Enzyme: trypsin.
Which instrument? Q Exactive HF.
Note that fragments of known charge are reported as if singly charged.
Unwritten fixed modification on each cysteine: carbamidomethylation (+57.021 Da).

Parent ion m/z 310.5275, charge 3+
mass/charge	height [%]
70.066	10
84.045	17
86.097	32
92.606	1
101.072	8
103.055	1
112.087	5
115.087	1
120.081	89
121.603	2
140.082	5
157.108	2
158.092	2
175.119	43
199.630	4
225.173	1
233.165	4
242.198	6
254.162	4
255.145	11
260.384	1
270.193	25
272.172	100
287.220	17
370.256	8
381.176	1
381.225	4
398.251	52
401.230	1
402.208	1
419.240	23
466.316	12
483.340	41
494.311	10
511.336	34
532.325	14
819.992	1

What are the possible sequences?
1) LRQLFPR (95%)

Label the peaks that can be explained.
272.17 (y2), 120.08 (imm. F), 398.25 (b3), 175.12 (y1), 483.34 (a4), 511.34 (b4), 86.10 (imm. L/I), 270.19 (b2), 419.24 (y3), 84.05 (imm. Q-NH3), 532.33 (y4), 255.15 (y2-NH3), 70.07 (imm. P), 494.31 (b4-NH3), 101.07 (imm. Q), 370.26 (a3), 242.20 (a2), 112.09 (imm. R-NH3), 199.63 (b3^2+), 254.16 (y2-H2O), 381.23 (b3-NH3), 157.11 (y1-H2O), 158.09 (y1-NH3), 401.23 (y3-H2O)